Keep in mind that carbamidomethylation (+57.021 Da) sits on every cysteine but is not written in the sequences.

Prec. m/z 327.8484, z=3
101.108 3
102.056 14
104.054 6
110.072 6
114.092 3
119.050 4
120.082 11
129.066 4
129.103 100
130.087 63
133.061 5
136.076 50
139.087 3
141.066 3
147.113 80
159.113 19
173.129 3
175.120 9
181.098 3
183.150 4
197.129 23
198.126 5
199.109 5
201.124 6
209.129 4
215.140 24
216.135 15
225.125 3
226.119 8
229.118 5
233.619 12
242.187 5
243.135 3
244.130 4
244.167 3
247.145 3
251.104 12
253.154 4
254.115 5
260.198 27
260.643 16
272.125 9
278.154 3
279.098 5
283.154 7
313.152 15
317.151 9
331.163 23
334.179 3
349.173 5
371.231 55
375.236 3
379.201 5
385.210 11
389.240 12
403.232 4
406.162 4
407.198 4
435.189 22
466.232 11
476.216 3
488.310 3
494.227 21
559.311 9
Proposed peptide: SKDYVELK
Reliability: very high
Error: +5.6 ppm
Bonds covered: 6 of 7
Taxon: Candida albicans
Precursor neutral mass: 980.523 Da
Stretches of unproven order: S1-K2
Peak assignments:
101.108 3 imm K
102.056 14 imm E
104.054 6 ?
110.072 6 ?
114.092 3 ?
119.050 4 ?
120.082 11 ?
129.066 4 ?
129.103 100 y1-H2O
130.087 63 y1-NH3
133.061 5 ?
136.076 50 imm Y
139.087 3 ?
141.066 3 ?
147.113 80 y1
159.113 19 ?
173.129 3 ?
175.120 9 ?
181.098 3 ?
183.150 4 ?
197.129 23 ?
198.126 5 b2-H2O
199.109 5 b2-NH3
201.124 6 internal VE-CO
209.129 4 ?
215.140 24 internal EL-CO
216.135 15 b2
225.125 3 internal EL-H2O
226.119 8 ?
229.118 5 internal VE
233.619 12 ?
242.187 5 y2-H2O
243.135 3 internal EL
244.130 4 internal KD
244.167 3 ?
247.145 3 ?
251.104 12 internal DY-CO
253.154 4 ?
254.115 5 ?
260.198 27 y2
260.643 16 ?
272.125 9 ?
278.154 3 ?
279.098 5 internal DY
283.154 7 ?
313.152 15 b3-H2O
317.151 9 ?
331.163 23 b3
334.179 3 ?
349.173 5 ?
371.231 55 y3-H2O
375.236 3 ?
379.201 5 ?
385.210 11 ?
389.240 12 y3
403.232 4 ?
406.162 4 ?
407.198 4 ?
435.189 22 ?
466.232 11 a4
476.216 3 b4-H2O
488.310 3 y4
494.227 21 b4
559.311 9 ?

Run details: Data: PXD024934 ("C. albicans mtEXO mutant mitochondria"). The sample under study is from Candida albicans. Sample conditions: material: isolated mitochondria; extract: FASP trypsin digest. Proteins were subjected to digestion with trypsin. Setup: LTQ Orbitrap Elite, HCD.